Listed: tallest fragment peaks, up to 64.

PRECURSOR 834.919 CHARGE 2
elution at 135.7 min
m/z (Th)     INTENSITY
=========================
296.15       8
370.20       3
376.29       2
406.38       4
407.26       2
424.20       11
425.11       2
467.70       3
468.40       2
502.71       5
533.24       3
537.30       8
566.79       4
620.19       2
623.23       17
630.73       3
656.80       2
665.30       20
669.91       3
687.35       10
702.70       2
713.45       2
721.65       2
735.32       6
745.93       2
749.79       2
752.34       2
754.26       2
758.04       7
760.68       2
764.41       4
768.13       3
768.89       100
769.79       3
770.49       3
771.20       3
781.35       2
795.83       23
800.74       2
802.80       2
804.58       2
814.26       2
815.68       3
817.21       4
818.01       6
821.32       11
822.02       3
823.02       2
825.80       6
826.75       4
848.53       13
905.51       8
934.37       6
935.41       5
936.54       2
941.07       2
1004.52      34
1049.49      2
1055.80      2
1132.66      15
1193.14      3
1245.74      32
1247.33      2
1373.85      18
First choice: [TMT6plex]-MMQDLGVQIQYN (prob. 0.99)
Calculated monoisotopic mass: 1667.8214 Da | Intensity explained: 41% | Bonds covered: 8 of 11 | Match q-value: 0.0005 | Source protein: dihydropyrimidine dehydrogenase (NADP(+)) (PAPYR_2780, A0ABQ8UP25) | Organism: Paratrimastix pyriformis | Neutral mass: 1667.823 Da | Peptide ends: one end was not made by the enzyme | Stretches of unproven order: M1-Q3, Y11-N12
Matched peaks: b7 1004.52, b9 1245.74, y5 665.30, b10 1373.85, b8 1132.66, b5 848.53, y7 821.32, y3 424.20, y2 296.15, y4 537.30, b6 905.51, b4 735.32, y6 764.41, y3 iso1 425.11, b3 620.19

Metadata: The sample was prepared from Paratrimastix pyriformis. Sample details: material: cells; tmt channels: differential centrifugation subcellular fractions (LOPIT). The peptides result from digestion with trypsin. Acquisition: CID on Orbitrap Fusion. Fragments were measured at unit resolution, so match them within 0.5 m/z.